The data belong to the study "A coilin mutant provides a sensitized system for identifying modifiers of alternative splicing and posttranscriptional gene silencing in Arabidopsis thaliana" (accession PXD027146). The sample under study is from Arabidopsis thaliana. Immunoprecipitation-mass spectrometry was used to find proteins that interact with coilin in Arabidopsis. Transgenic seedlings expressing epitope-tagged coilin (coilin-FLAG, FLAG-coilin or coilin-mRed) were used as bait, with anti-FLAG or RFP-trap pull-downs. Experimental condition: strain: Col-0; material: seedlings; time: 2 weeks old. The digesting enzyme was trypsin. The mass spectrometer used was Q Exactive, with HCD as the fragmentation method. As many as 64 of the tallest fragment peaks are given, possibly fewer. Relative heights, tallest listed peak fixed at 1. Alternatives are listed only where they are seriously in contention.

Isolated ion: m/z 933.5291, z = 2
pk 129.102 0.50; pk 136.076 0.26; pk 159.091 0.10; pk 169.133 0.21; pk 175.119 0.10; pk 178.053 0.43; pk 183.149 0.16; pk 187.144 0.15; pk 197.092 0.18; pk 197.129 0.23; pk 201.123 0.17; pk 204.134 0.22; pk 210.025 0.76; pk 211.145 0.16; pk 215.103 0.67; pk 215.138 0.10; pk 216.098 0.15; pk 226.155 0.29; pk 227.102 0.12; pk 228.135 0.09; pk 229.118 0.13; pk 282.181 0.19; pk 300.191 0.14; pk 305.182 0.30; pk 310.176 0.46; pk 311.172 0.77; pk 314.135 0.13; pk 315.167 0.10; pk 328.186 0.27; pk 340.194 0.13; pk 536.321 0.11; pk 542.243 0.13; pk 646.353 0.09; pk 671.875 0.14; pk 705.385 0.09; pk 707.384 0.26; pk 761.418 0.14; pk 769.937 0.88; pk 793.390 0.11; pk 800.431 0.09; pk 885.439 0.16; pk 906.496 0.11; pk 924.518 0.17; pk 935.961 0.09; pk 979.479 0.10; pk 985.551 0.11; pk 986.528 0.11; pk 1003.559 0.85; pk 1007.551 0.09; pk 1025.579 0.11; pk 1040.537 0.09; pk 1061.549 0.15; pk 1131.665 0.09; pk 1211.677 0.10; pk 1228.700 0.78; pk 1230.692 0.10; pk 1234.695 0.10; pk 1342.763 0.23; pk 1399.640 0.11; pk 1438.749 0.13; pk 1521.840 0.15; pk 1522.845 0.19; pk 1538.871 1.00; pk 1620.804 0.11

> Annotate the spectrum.
129.10 y1-H2O; 169.13 int PV-CO; 183.15 int IP-CO; 187.14 int TI-CO; 197.09 b2-H2O; 197.13 int PV; 204.13 y2; 211.15 int IP; 215.10 b2; 215.14 int TI; 226.16 int PK; 228.14 int LN; 300.19 a3; 305.18 y3; 310.18 b3-H2O; 311.17 int PVN; 328.19 b3; 536.32 int PVNPK; 646.35 y6; 671.88 y12 2+; 761.42 y14-NH3 2+; 769.94 y14 2+; 906.50 y8; 924.52 p-H2O 2+; 985.55 y9-H2O; 986.53 y9-NH3; 1003.56 y9; 1131.67 y10; 1211.68 y11-NH3; 1228.70 y11; 1342.76 y12; 1521.84 y14-NH3; 1522.85 y14-NH3 isotope; 1538.87 y14

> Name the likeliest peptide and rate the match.
[Acetyl]-ATIPVNPKPFLNNLTGK
Assignment confidence: 99%

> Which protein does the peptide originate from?
Probable small nuclear ribonucleoprotein F (At4g30220, Q9SUM2), residues 2 to 18.

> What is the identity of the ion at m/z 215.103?
m/z 215.103 is b2: the first 2 residues (AT), charge 1+.